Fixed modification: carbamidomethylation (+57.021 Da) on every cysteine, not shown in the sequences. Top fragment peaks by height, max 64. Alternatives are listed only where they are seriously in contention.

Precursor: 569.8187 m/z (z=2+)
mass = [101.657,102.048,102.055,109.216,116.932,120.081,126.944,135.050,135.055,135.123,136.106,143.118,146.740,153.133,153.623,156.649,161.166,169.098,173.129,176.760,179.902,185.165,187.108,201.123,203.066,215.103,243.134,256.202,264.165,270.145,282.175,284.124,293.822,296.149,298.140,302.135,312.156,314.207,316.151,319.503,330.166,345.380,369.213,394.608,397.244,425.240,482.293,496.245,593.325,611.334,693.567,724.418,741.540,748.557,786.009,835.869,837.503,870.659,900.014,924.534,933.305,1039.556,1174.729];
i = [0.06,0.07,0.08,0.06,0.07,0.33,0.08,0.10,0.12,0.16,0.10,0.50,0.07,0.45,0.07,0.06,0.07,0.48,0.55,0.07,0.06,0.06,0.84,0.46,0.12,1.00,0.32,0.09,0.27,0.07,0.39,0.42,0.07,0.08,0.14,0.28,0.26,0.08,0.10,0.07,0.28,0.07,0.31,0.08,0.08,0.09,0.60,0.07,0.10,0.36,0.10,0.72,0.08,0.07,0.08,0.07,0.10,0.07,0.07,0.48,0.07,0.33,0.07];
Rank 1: VDSLLESLEK(+6.02) (prob. 99%)
Elemental formula: C43[13C]6H85N11O19 | Mass error: +0.3 ppm | Explained intensity: 69% | Bond coverage: 8 of 9 | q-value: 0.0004 | Source protein: Heterogeneous nuclear ribonucleoproteins C1/C2 (Hnrnpc, Q9Z204) | Position in protein: 208-217 | Measured neutral mass: 1137.623 Da | Order not shown by the fragments: S7-L8
Annotation: 102.055 Imm-E | 135.123 y1-H2O | 136.106 y1-NH3 | 153.133 y1 | 173.129 internal SL-CO | 187.108 a2 | 201.123 internal SL | 203.066 internal DS | 215.103 b2 | 243.134 internal LE | 264.165 y2-H2O | 282.175 y2 | 284.124 b3-H2O | 298.140 internal DSL-H2O | 302.135 b3 | 312.156 internal LES-H2O | 314.207 internal SLL | 316.151 internal DSL | 330.166 internal LES | 482.293 y4 | 593.325 y5-H2O | 611.334 y5 | 724.418 y6 | 837.503 y7 | 924.534 y8 | 1039.556 y9

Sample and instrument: The biological source of the sample is Mus musculus. Experimental condition: treatment: germ-free. Proteins were proteolysed with trypsin. Fragmentation by HCD.